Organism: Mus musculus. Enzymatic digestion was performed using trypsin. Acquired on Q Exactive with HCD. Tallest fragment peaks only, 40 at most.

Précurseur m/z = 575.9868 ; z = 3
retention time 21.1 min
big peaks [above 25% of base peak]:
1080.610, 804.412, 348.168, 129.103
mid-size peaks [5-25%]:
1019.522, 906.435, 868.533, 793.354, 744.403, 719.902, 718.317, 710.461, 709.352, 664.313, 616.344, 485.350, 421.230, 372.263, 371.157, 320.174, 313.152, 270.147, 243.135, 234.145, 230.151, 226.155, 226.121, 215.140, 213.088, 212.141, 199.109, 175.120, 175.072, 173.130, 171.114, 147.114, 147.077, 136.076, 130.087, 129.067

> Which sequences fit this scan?
SSIETKPDASPQLPKK [near certain]

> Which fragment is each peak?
{"129.103": "y1-H2O", "130.087": "y1-NH3", "147.077": "a2", "147.114": "y1", "175.072": "b2", "270.147": "b3-H2O", "313.152": "int. SPQ", "371.157": "int. PDAS", "372.263": "y3", "485.350": "y4", "710.461": "y6", "719.902": "y13 2+", "868.533": "y8", "1080.610": "y10"}

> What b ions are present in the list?
b2.

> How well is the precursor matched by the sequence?
Against the calculated m/z of 575.9842, the error is +4.5 ppm.

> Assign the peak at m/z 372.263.
At m/z 372.263: y3, corresponding to the last 3 residues (PKK), charge 1+.